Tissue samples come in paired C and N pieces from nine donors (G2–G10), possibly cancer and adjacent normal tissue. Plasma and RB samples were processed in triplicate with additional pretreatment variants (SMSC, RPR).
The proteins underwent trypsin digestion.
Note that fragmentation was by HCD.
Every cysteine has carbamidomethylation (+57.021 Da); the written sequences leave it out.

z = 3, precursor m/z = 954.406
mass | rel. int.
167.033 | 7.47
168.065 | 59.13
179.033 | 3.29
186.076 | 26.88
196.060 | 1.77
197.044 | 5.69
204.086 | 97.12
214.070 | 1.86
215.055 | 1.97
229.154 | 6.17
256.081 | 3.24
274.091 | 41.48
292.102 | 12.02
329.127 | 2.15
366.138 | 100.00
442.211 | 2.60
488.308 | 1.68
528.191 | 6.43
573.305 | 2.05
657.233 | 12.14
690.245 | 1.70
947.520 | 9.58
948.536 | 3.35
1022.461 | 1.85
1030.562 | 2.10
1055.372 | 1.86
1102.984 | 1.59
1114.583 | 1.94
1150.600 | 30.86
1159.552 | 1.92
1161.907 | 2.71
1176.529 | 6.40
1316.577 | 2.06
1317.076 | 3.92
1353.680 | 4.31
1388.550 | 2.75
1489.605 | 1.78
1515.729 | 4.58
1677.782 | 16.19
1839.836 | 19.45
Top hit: N[+1913.6770]MTLLVEK
Reliability: 0.90
Mods: an N-glycan of composition HexNAc4Hex5NeuAc1 on N1 | Chemical formula: C114H193N15O66S | Theoretical neutral mass: 2860.1928 Da | Matched intensity: 87% | Backbone bonds with an ion: 2 of 7 | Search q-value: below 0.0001 | Measured neutral mass: 2860.196 Da
Marked peaks: 366.138 is HexHexNAc | 204.086 is HexNAc | 168.065 is HexNAc-2H2O | 274.091 is NeuAc-H2O | 1150.600 is Y1 | 186.076 is HexNAc-H2O | 1839.836 is Y5 | 1677.782 is Y4 | 657.233 is HexHexNAcNeuAc | 292.102 is NeuAc | 947.520 is Y0 | 528.191 is Hex2HexNAc | 1515.729 is Y3 | 1353.680 is Y2 | 442.211 is b4-H2O | 329.127 is b3-H2O | 573.305 is b5 | 488.308 is y4